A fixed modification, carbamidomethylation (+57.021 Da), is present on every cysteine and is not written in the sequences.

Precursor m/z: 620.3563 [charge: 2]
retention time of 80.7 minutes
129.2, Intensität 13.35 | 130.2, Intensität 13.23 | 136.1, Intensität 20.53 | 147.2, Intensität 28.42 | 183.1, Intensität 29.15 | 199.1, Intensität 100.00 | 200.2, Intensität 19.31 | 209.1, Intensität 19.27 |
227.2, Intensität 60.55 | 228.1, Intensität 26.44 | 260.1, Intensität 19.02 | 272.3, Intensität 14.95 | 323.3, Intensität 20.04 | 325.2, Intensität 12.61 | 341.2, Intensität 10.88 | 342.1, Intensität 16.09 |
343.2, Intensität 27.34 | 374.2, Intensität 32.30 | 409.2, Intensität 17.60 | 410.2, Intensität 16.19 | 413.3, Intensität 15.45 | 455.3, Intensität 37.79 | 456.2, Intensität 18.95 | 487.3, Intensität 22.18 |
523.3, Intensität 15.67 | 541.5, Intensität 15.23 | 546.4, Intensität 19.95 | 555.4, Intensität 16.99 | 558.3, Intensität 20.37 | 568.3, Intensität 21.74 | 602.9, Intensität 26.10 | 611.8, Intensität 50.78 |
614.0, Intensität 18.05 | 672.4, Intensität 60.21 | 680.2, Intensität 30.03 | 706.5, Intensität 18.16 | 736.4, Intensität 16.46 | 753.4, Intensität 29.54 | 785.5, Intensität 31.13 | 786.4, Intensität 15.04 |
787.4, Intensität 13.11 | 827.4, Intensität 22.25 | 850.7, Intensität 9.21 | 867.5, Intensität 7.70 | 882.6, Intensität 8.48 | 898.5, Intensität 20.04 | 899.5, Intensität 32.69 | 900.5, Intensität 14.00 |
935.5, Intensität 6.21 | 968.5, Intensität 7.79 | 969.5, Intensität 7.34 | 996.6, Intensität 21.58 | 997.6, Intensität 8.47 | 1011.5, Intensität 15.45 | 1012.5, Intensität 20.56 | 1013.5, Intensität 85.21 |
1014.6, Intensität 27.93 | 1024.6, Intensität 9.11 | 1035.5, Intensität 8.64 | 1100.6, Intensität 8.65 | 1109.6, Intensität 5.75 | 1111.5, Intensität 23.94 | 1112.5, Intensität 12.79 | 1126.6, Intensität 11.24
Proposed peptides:
#1 [+26.0157]-ISNNLNALNIK, probability 85%
Modifications: an acetaldehyde adduct on the N-terminus; Precursor error: -0.2 ppm; Explained intensity: 54%; Bond coverage: 10 of 10; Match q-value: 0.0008; Protein: Apolipoprotein Bb, tandem duplicate 1 isoform X1 (apobb.1, A0A8M2B7H0); Position in protein: 1683-1693; Neutral mass: 1238.698 Da
Explained peaks:
147.2 → y1+
199.1 → a2+
209.1 → b2-H2O+
227.2 → b2+
260.1 → y2+
341.2 → b3+
374.2 → y3+
455.3 → b4+
487.3 → y4+
558.3 → y5+
568.3 → b5+
611.8 → precursor-H2O++
672.4 → y6+
736.4 → b7-NH3+
753.4 → b7+
785.5 → y7+
786.4 → y7+ 13C
899.5 → y8+
900.5 → y8+ 13C
996.6 → y9-NH3+
997.6 → y9-NH3+ 13C
1013.5 → y9+
1014.6 → y9+ 13C
1100.6 → y10+

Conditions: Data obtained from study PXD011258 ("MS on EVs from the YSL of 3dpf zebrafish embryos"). Biological source: Danio rerio. Sample details: material: extracellular vesicles. Cleaved with trypsin. Which instrument and fragmentation? LTQ Orbitrap and HCD. The fragment scans are low resolution (about ±0.5 m/z).